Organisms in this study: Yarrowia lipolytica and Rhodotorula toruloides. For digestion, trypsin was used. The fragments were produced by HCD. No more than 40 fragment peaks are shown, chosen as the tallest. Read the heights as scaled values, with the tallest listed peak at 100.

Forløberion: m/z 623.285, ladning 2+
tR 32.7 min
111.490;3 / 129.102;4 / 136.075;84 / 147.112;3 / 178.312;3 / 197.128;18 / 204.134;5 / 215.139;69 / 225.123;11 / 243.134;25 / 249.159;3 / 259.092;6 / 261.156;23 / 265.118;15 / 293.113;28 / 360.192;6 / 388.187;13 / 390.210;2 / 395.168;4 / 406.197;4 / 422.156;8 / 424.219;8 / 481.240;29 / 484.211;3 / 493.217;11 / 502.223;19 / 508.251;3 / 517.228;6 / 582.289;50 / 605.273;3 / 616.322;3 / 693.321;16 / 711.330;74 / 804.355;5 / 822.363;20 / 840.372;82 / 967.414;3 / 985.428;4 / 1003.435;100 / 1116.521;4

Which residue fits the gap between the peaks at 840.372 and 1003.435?
A gap of 163.063 fits tyrosine (Y), residue mass 163.063.

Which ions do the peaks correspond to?
y1 +K 147.112 | y2 +G 204.134 | y3 +G 261.156 | y4 +Y 424.219 | y5 +G 481.240 | y6 +T 582.289 | y7 +E 711.330 | y8 +E 840.372 | y9 +Y 1003.435 | y9++ 502.223 | y10 +L 1116.521 | b2 +EL 243.134 | b3 +Y 406.197 | y1-H2O 129.102 | y7-H2O 693.321 | y9-H2O++ 493.217 | b2-H2O 225.123 | b3-H2O 388.187 | b4-H2O 517.228 | a2 215.139 | EE internal 259.092 | YE-CO internal 265.118 | YE internal 293.113 | YEE internal 422.156 | imm Y 136.075

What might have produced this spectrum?
ELYEETGYGGK
Reliability: 99%

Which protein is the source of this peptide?
BY PROTMAP: gi|342321355|gb|EGU13289.1| ADP-ribose pyrophosphatase [Rhodotorula glutinis ATCC 204091] (FGENESH: predicted gene_9.212, A0A0K3CKN4, Rhodotorula toruloides), residues 114 to 124; number of other genes with the same peptide: 3.

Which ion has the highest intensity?
Assignment for m/z 1003.435: y9, i.e. the last 9 residues (YEETGYGGK), charge 1+.

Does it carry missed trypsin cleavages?
Count: 0.